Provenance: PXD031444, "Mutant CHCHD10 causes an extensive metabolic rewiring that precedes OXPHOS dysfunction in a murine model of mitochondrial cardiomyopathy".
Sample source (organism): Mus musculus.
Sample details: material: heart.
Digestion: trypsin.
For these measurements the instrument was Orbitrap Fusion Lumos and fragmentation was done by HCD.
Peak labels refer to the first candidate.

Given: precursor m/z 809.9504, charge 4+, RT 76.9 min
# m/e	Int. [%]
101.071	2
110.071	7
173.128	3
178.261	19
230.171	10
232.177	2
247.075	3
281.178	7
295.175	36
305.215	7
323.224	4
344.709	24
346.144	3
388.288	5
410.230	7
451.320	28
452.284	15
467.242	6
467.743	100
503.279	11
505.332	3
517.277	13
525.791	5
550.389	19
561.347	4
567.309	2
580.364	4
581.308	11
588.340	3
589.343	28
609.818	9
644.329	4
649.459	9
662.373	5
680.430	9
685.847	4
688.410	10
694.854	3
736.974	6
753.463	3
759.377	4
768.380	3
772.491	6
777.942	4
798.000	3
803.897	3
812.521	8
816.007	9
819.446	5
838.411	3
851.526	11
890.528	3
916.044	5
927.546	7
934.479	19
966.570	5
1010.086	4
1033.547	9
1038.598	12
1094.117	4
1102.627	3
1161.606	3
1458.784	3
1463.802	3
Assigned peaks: 451.320 y1 +K(+304.21), 550.389 y2 +V, 649.459 y3 +V, 812.521 y4 +Y, 927.546 y5 +D, 680.430 y6++ +K(+304.21), 736.974 y7++ +I, 772.491 y8++ +A, 816.007 y9++ +S, 851.526 y10++ +A, 916.044 y11++ +E, 966.570 y12++ +T, 1010.086 y13++ +S, 1038.598 y14++ +G, 1102.627 y15++ +Q, 452.284 b1 +(+304.21)-F, 589.343 b2 +H, 295.175 b2++, 688.410 b3 +V, 344.709 b3++, 819.446 b4 +M, 410.230 b4++, 934.479 b5 +D, 467.743 b5++, 1033.547 b6 +V, 517.277 b6++, 1161.606 b7 +Q, 581.308 b7++, 609.818 b8++ +G, 768.380 b11++ +STE, 803.897 b12++ +A, 1094.117 y15-NH3++, 644.329 b9-H2O++, 694.854 b10-H2O++, 759.377 b11-H2O++, 838.411 b13-H2O++, 561.347 a2, 247.075 internal-MD, 346.144 internal-VMD, 101.071 immonium Q, 110.071 immonium H, 305.215 cleaved tag
Peptide call: (+304.21)-FHVMDVQGSTEASAIK(+304.21)DYVVK(+304.21)
Probability correct: 99%
Elemental formula: C127[13C]21H237N29[15N]6O42S; Calculated monoisotopic mass: 3235.7733 Da; Share of listed intensity explained: 81%; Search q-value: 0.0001; Protein match: Protein disulfide-isomerase A4 (Pdia4, P08003); Protein positions: 364-384; Order taken from the database: none